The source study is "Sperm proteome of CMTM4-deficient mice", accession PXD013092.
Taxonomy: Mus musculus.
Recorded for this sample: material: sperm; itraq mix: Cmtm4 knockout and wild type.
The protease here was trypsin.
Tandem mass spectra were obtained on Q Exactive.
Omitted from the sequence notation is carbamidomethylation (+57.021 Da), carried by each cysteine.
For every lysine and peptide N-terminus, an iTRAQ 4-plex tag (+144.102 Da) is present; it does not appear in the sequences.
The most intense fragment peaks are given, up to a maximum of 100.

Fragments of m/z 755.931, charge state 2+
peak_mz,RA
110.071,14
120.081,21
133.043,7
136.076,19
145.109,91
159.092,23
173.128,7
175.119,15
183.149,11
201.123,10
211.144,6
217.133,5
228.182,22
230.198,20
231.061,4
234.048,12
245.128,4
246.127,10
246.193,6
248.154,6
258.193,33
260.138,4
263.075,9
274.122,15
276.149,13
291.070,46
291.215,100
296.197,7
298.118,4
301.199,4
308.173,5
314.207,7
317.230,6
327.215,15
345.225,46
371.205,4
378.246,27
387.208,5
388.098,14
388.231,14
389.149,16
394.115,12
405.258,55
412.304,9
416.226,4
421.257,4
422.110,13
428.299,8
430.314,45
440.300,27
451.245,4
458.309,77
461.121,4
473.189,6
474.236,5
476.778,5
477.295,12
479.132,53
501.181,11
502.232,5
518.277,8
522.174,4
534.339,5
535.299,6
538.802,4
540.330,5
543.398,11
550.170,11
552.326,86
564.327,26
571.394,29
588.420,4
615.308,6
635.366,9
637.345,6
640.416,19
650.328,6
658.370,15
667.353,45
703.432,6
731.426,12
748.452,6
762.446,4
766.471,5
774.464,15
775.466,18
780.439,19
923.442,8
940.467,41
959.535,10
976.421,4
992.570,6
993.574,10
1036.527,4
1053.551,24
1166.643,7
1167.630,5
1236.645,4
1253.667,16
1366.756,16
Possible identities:
1. LSLLCIDFNK, 0.99
Elemental formula: C63[13C]6H115N15[15N]2O18S; Explained intensity: 61%; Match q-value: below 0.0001; Source protein: Thimet oligopeptidase (Thop1, Q8C1A5); Neutral mass: 1509.847 Da; Order taken from the database: none
Labelled peaks: F immonium 120.081; C(cam) immonium 133.043; intact tag 145.109; SL-CO internal 173.128; SL internal 201.123; a1 230.198; LC-CO internal 246.127; b1 258.193; LC internal 274.122; y1 291.215; SLL-H2O internal 296.197; SLL internal 314.207; a2 317.230; b2-H2O 327.215; b2 345.225; LLC internal 387.208; y2-NH3 388.231; CID internal 389.149; y2 405.258; a3 430.314; b3-H2O 440.300; b3 458.309; SLLC internal 474.236; LCID internal 502.232; y7-H2O++ 518.277; y3-NH3 535.299; a4 543.398; y3 552.326; b4 571.394; y4-NH3 650.328; y4 667.353; a5 703.432; b5 731.426; y5 780.439; y6-NH3 923.442; y6 940.467; b7 959.535; y7-NH3 1036.527; y7 1053.551; y8 1166.643; y9-NH3 1236.645; y9 1253.667